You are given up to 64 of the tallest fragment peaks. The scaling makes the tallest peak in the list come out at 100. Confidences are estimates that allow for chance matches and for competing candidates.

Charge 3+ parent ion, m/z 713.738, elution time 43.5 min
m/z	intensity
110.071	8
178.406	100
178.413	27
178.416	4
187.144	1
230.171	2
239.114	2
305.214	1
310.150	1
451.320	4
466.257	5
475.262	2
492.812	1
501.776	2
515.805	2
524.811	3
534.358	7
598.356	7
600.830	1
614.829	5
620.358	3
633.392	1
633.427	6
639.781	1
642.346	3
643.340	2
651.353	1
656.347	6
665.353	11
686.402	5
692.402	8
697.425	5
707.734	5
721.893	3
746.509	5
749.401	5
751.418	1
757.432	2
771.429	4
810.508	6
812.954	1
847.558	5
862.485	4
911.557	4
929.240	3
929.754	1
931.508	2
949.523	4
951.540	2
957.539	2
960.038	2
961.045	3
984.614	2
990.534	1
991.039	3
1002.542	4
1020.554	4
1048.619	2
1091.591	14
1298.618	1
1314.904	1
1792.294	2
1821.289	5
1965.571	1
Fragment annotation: Imm-H 110.071, intact tag 305.214, internal-AHT 310.150, y1 451.320, y6-CH4SO++ 492.812, y6-H2O++ 515.805, y6++ 524.811, y2-CH4SO 534.358, y2 598.356, b9++ 614.829, b3 620.358, y3-CH4SO 633.427, b10-H2O++ 656.347, b10++ 665.353, p-CH4SO+++ 692.402, y3 697.425, p-H2O+++ 707.734, b11++ 721.893, y4-CH4SO 746.509, b4 749.401, y11-H2O++ 751.418, b12++ 771.429, y4 810.508, y5-CH4SO 847.558, b5 862.485, y5 911.557, b6-H2O 931.508, b6 949.523, y6-CH4SO 984.614, b7-H2O 1002.542, b7 1020.554, y6 1048.619, b8 1091.591
Top hit: [TMTpro]-SVEELSAAHTLVM[Oxidation]K[TMTpro]
Probability: 0.99
Formula: C81[13C]14H161N19[15N]4O29S; Matched intensity: 44%; Species: Homo sapiens; Termini: one end was not made by the enzyme; Order not shown by the fragments: S1-E3

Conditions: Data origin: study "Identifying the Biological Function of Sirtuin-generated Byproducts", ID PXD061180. The sample was taken from Homo sapiens. The sample: strain: HCT116; material: cell lysate; extract: soluble fraction after 48-58 °C heat gradient; multiplexed treatments: water control, O-acetyl-ADP-ribose, ADP-ribose, nicotinamide, NAD, AMP (1 mM each). Digestion: trypsin. Fragmentation: HCD; instrument: Orbitrap Fusion Lumos.